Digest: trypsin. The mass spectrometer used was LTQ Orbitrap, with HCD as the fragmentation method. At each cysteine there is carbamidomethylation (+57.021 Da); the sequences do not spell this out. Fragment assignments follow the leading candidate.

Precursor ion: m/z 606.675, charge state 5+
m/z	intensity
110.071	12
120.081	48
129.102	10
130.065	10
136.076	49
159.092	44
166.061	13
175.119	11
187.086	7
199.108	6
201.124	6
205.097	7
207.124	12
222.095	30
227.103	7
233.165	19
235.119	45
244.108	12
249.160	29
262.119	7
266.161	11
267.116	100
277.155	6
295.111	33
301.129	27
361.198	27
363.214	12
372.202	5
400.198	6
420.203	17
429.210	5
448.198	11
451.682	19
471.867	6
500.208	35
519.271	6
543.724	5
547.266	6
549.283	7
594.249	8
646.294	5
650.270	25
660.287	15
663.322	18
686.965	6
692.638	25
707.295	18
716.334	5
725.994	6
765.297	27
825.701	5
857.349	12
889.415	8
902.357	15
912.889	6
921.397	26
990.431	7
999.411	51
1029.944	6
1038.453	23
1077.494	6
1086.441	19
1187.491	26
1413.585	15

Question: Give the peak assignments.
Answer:
175.119 → y1
361.198 → y2
650.270 → y4
765.297 → y5
902.357 → y6
451.682 → y6++
999.411 → y7
500.208 → y7++
1086.441 → y8
543.724 → y8++
1187.491 → y9
594.249 → y9++
1413.585 → y11
707.295 → y11++
471.867 → y11+++
857.349 → y14++
921.397 → y15++
660.287 → y16+++
1038.453 → y17++
692.638 → y17+++
825.701 → y21+++
295.111 → b2
912.889 → y15-NH3++
1029.944 → y17-NH3++
267.116 → a2
199.108 → internal PE-CO
205.097 → internal FG
207.124 → internal PH-CO
227.103 → internal PE
235.119 → internal PH
244.108 → internal GW
249.160 → internal YI-CO
262.119 → internal FGG
266.161 → internal HK
277.155 → internal YI
301.129 → internal GGW
363.214 → internal PHK
400.198 → internal GGWV
429.210 → internal KGEN
448.198 → internal FGGW
663.322 → internal PHKGEN
110.071 → imm. H
120.081 → imm. F
136.076 → imm. Y
159.092 → imm. W

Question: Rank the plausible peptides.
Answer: MYIFGGWVPHKGENPETSPHDCEWR
Confidence in the match: almost certain
Other contenders: none found

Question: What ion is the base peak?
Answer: You are looking at a2 at m/z 267.116, which corresponds to the first 2 residues (MY), charge 1+, minus CO.

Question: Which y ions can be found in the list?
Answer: y1, y2, y4, y5, y6, y7, y8, y9, y11, y14, y15, y16, y17 and y21.